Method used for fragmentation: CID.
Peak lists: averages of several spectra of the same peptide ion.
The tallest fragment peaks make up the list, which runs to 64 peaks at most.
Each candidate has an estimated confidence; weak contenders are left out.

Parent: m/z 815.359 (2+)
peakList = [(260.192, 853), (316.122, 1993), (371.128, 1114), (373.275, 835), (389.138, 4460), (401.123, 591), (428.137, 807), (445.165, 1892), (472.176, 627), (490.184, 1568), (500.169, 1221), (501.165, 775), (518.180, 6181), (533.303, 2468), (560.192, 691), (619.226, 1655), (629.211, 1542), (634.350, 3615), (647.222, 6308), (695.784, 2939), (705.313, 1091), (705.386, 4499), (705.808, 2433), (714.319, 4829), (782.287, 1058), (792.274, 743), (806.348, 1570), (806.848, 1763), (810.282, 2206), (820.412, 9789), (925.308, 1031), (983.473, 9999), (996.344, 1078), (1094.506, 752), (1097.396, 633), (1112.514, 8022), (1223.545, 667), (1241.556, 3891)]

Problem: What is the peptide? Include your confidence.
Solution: SDWEEYDATC(+57.02)LIK, 0.99

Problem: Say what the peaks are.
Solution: 260.192 (y2), 316.122 (int WE), 371.128 (b3-H2O), 373.275 (y3), 389.138 (b3), 445.165 (int WEE), 490.184 (a4), 500.169 (b4-H2O), 501.165 (b4-H2O isotope), 518.180 (b4), 533.303 (y4), 560.192 (int DWEE), 619.226 (a5), 629.211 (b5-H2O), 634.350 (y5), 647.222 (b5), 705.313 (y11-H2O++), 705.386 (y6), 705.808 (y11-NH3++), 714.319 (y11++), 782.287 (a6), 792.274 (b6-H2O), 806.348 (p-H2O++), 806.848 (p-H2O++ isotope), 810.282 (b6), 820.412 (y7), 925.308 (b7), 983.473 (y8), 996.344 (b8), 1094.506 (y9-H2O), 1097.396 (b9), 1112.514 (y9), 1223.545 (y10-H2O), 1241.556 (y10)

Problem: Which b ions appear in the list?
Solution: b3, b4, b5, b6, b7, b8 and b9.

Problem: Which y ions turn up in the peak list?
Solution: y2, y3, y4, y5, y6, y7, y8, y9, y10 and y11.

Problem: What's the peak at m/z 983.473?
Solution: mz=983.473; ion=y8; description=the last 8 residues (YDATCLIK), charge 1+